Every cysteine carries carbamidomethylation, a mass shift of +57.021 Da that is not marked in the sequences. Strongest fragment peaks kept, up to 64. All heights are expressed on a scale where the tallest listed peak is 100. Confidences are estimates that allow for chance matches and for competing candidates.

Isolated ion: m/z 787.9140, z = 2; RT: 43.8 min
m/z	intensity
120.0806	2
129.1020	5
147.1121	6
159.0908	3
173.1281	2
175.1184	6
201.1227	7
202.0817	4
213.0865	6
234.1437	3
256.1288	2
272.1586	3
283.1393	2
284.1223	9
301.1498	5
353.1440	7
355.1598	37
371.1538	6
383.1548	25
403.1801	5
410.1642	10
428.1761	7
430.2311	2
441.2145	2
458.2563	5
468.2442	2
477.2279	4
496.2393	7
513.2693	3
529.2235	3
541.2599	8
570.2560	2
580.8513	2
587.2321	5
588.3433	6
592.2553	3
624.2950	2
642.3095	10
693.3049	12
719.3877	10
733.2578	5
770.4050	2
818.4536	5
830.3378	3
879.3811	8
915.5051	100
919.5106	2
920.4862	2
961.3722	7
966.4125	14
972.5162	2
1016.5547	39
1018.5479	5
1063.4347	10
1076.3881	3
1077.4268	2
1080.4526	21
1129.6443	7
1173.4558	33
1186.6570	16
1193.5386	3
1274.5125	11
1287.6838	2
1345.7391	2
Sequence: ETGTGLTPVMTQALR
Confidence: very strong, 99%
Modified residues: none | Theoretical neutral mass: 1573.8134 Da | Precursor mass error: +0.0 ppm | Protein's organism: Homo sapiens | Neutral mass: 1573.813 Da | Residues the ladder does not order: E1-T4, T11-L14
Identified fragments: 175.12: y1, 588.34: y5, 719.39: y6, 818.45: y7, 915.51: y8, 458.26: y8++, 1016.55: y9, 1129.64: y10, 1186.66: y11, 213.09: b2-H2O, 371.15: b4-H2O, 428.18: b5-H2O, 541.26: b6-H2O, 642.31: b7-H2O, 272.16: TGL internal, 283.14: TQA-H2O internal, 301.15: TQA internal

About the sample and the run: Sample organism: Homo sapiens. Tandem mass spectra were obtained by HCD.